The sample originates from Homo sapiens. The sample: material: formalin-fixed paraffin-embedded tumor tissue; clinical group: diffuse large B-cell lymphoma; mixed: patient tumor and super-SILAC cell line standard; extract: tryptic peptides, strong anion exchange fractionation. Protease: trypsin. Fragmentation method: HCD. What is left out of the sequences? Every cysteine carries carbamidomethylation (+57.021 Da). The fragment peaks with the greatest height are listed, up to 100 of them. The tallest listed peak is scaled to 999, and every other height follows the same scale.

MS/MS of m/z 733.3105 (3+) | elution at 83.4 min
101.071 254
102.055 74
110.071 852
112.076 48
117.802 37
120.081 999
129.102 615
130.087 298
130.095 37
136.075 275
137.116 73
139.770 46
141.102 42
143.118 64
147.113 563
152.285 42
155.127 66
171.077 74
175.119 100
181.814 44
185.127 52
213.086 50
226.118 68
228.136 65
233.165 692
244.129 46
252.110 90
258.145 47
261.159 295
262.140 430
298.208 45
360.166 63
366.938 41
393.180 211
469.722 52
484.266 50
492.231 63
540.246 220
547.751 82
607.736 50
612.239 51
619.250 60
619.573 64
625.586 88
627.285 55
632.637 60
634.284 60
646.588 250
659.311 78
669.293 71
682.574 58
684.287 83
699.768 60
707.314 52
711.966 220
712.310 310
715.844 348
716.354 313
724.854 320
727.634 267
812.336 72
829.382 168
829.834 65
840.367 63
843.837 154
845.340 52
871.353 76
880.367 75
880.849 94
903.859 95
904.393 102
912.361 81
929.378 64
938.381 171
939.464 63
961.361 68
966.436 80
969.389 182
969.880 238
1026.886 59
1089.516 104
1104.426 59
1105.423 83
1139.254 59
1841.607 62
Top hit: FLNHSTEHQCM(+15.99)QEFMDK
Assignment confidence: confident
Modified residues: oxidation on M11
Chemical formula: C92H136N26O31S3
Mass error: +3.2 ppm
Matched intensity: 60%
From protein: Histamine N-methyltransferase (HNMT, P50135)
Position in protein: 22-38
Species: Homo sapiens
Neutral mass: 2196.910 Da
Order taken from the database: S5-E7, C10-Q12
Assignments:
147.113	y1
262.140	y2
393.180	y3
540.246	y4
669.293	y5
1104.426	y8
843.837	y13²⁺
912.361	y14²⁺
969.389	y15²⁺
646.588	y15³⁺
684.287	y16³⁺
261.159	b2
829.382	b7
966.436	b8
547.751	b9²⁺
829.834	b13²⁺
129.102	y1-H2O
130.087	y1-NH3
244.129	y2-H2O
607.736	y9-H2O²⁺
880.367	y14-CH4SO²⁺
903.859	y14-NH3²⁺
619.250	b10-NH3²⁺
233.165	a2
727.634	precursor-NH3³⁺
228.136	internal LN
252.110	internal NH
101.071	imm Q
102.055	imm E
110.071	imm H
120.081	imm F